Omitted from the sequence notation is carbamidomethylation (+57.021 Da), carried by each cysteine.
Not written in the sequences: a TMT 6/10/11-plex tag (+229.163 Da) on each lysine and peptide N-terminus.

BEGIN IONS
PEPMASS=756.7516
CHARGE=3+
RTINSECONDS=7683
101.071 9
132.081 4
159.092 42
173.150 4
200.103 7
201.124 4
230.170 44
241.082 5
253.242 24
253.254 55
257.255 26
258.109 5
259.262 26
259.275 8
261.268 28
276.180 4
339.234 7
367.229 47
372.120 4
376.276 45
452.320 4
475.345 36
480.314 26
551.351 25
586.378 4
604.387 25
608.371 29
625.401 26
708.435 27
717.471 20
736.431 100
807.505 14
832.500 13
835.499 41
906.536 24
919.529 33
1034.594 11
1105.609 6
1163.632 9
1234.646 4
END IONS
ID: HIAGQVAQEWSDLEVK
P(correct): 99%
Theoretical neutral mass: 2267.2316 Da
Error: +0.6 ppm
Intensity explained: 76%
Bond coverage: 15 of 15
Source protein: 26S proteasome non-ATPase regulatory subunit 2 (MGAL_10B074769, A0A8B6HPY9)
Protein positions: 145-160
Order not fixed by the main ion series: none
Fragment annotation: 101.071: immonium Q, 159.092: immonium W, 200.103: AQ internal, 230.170: intact tag, 258.109: QE internal, 276.180: b3^2, 339.234: a1, 367.229: b1, 376.276: y1, 452.320: a2, 475.345: y2, 480.314: b2, 551.351: b3, 586.378: y3-H2O, 604.387: y3, 608.371: b4, 708.435: a5, 717.471: y4, 736.431: b5, 807.505: a6, 832.500: y5, 835.499: b6, 906.536: b7, 919.529: y6, 1034.594: b8, 1105.609: y7, 1163.632: b9, 1234.646: y8

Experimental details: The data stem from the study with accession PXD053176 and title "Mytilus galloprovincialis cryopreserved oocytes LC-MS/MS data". Species: Mytilus galloprovincialis. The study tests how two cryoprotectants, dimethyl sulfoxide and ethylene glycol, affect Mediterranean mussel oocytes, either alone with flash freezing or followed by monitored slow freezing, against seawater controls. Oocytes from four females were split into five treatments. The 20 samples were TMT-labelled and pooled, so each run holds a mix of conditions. Experimental condition: material: oocytes; multiplexed conditions: seawater control, DMSO 1.5 M, ethylene glycol 1.5 M, each cryoprotectant with flash freezing or monitored slow freezing; fraction: 4. Proteolytic enzyme: trypsin. The instrument was LTQ Orbitrap Elite.